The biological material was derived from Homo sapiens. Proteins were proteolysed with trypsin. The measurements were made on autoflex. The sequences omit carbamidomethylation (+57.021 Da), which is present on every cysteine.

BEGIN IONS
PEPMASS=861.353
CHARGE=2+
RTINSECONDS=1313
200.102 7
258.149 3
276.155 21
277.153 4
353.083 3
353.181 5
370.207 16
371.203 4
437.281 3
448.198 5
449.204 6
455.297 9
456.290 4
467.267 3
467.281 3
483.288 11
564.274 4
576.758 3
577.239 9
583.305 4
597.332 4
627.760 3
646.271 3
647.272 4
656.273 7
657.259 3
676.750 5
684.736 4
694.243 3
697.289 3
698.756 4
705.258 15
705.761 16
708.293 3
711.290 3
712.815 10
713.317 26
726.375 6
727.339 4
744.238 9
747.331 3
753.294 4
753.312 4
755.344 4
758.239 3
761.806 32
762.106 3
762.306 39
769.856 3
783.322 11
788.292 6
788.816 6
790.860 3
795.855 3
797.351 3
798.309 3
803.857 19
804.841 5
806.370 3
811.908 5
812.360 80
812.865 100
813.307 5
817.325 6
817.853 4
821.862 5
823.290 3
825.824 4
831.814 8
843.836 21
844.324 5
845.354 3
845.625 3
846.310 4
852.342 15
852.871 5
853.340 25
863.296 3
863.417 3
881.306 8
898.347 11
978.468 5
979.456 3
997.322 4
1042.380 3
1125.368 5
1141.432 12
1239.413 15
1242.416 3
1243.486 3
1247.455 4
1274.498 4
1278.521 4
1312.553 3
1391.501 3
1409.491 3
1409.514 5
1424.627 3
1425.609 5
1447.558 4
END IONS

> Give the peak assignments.
200.102 = b2 | 258.149 = y2-H2O | 276.155 = y2 | 353.181 = b4-NH3 | 370.207 = b4 | 448.198 = y4 | 455.297 = a5 | 483.288 = b5 | 577.239 = y5 | 597.332 = b6 | 627.760 = y11-H3PO4^2 | 646.271 = y6-H3PO4 | 656.273 = y12-H3PO4^2 | 657.259 = b12-H2O^2 | 676.750 = y11^2 | 705.258 = y12^2 | 705.761 = y12^2 M+1 | 712.815 = y13-H3PO4^2 | 726.375 = b7 | 744.238 = y6 | 753.294 = y13-NH3^2 | 761.806 = y13^2 | 762.306 = y13^2 M+1 | 783.322 = y7-H3PO4 | 788.292 = b14^2 | 812.360 = p-H3PO4^2 | 812.865 = p-H3PO4^2 M+1 | 817.325 = y14-NH3^2 | 825.824 = y14^2 | 852.342 = p-H2O^2 | 863.296 = y7-H2O | 881.306 = y7 | 898.347 = y8-H3PO4 | 978.468 = b9 | 1125.368 = y9 | 1141.432 = y10-H3PO4 | 1239.413 = y10 | 1274.498 = b11 | 1391.501 = y12-H2O | 1409.514 = y12 | 1424.627 = y13-H3PO4

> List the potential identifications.
1) AQLGINEDHS[Phospho]EGDEK [0.99]

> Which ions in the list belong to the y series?
y2, y4, y5, y6, y7, y9, y10, y11, y12, y13 and y14.

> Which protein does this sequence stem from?
Cytospin-A (SPECC1L, Q69YQ0), residues 211 to 225.

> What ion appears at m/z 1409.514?
That's y12 at m/z 1409.514, in other words the last 12 residues (GINEDHSEGDEK), charge 1+.